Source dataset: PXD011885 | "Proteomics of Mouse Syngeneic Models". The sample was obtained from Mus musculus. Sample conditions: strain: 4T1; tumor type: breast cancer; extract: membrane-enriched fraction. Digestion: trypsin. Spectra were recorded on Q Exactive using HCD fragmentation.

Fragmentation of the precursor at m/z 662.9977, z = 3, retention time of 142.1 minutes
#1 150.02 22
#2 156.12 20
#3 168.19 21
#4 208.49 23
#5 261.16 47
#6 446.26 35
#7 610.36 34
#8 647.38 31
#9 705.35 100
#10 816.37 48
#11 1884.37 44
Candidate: LFLDFLEEFQGSDGEIK
Probability correct: 60%
Other candidates: anything else (40%)
Neutral mass: 1985.971 Da
Peak labels:
y4 446.26
y7 705.35
b2 261.16
y8-NH3 816.37